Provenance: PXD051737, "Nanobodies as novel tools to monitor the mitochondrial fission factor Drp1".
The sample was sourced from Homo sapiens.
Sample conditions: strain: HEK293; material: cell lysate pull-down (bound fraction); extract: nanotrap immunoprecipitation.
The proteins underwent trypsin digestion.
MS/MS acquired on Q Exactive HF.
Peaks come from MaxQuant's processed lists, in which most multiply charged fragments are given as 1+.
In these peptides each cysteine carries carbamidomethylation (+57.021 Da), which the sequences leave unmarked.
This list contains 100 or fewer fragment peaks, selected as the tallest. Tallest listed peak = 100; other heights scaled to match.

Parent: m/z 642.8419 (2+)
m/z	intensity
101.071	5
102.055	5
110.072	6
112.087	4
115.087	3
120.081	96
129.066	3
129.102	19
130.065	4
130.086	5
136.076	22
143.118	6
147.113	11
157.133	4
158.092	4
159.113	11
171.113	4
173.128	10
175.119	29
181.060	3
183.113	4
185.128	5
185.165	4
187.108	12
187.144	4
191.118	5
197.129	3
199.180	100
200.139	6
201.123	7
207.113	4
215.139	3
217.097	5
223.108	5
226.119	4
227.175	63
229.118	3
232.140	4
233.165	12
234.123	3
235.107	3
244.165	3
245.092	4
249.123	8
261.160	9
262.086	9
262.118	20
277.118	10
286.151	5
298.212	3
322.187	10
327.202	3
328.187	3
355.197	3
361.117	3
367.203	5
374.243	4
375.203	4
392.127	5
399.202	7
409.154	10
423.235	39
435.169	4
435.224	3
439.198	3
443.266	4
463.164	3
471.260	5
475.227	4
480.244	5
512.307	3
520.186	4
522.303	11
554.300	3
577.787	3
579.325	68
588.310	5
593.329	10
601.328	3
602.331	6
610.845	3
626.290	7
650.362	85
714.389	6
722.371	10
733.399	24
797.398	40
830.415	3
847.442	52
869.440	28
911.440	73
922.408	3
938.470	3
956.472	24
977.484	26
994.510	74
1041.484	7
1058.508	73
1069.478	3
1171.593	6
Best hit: LLFNM[Oxidation]AGVTFR
Probability correct: 0.99
Lower-ranked matches: nothing close
PTMs: oxidation on M5
Formula: C59H93N15O15S
Precursor error: -0.3 ppm
Share of listed intensity explained: 72%
Backbone bonds with an ion: 10 of 10
Source protein: Deoxycytidylate deaminase (DCTD, P32321)
Location: 143-153
Organism: Homo sapiens
Measured neutral mass: 1283.669 Da
Residues the ladder does not order: none
Assigned peaks:
101.07	internal AG-CO
112.09	imm R-NH3
120.08	imm F
129.07	internal AG
158.09	y1-NH3
173.13	internal VT-CO
175.12	y1
183.11	internal VT-H2O
199.18	a2
201.12	internal VT
227.18	b2
233.17	internal LF-CO
234.12	internal FN-CO
249.12	internal TF
261.16	internal LF
262.09	internal NM[Oxidation]
262.12	internal FN
322.19	y2
367.20	y7-CH4SO 2+
374.24	b3
375.20	internal LFN
399.20	y7 2+
409.15	internal FNM[Oxidation]
423.24	y3
471.26	b4-NH3
522.30	y4
577.79	y10-NH3 2+
579.33	y5
610.85	prec-CH4SO 2+
650.36	y6
733.40	y7-CH4SO
797.40	y7
847.44	y8-CH4SO
911.44	y8
994.51	y9-CH4SO
1041.48	y9-NH3
1058.51	y9
1171.59	y10